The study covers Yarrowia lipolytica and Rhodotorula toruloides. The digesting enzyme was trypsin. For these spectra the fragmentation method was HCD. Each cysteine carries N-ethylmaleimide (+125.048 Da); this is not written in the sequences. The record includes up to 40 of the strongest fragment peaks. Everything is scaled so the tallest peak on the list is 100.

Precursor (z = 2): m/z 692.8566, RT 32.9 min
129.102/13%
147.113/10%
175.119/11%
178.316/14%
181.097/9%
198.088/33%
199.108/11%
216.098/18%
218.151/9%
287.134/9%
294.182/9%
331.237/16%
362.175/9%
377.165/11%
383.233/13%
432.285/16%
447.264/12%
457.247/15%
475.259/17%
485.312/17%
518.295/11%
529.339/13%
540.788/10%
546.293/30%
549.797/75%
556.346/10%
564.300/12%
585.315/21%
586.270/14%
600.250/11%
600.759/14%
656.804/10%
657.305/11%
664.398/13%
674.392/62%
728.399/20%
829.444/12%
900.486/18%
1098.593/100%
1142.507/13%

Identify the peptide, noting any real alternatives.
#1 GSAAPTATGDAPAIGK (99%)

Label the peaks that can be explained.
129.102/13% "y1-H2O+"
147.113/10% "y1+"
175.119/11% "unknown"
178.316/14% "unknown"
181.097/9% "int. PT-H2O"
198.088/33% "b3-H2O+"
199.108/11% "int. PT"
216.098/18% "b3+"
218.151/9% "unknown"
287.134/9% "b4+"
294.182/9% "unknown"
331.237/16% "unknown"
362.175/9% "unknown"
377.165/11% "unknown"
383.233/13% "unknown"
432.285/16% "unknown"
447.264/12% "unknown"
457.247/15% "unknown"
475.259/17% "unknown"
485.312/17% "y5+"
518.295/11% "unknown"
529.339/13% "unknown"
540.788/10% "y12-H2O++"
546.293/30% "unknown"
549.797/75% "y12++"
556.346/10% "y6+"
564.300/12% "unknown"
585.315/21% "y13++"
586.270/14% "unknown"
600.250/11% "unknown"
600.759/14% "unknown"
656.804/10% "unknown"
657.305/11% "unknown"
664.398/13% "unknown"
674.392/62% "unknown"
728.399/20% "y8+"
829.444/12% "y9+"
900.486/18% "y10+"
1098.593/100% "y12+"
1142.507/13% "unknown"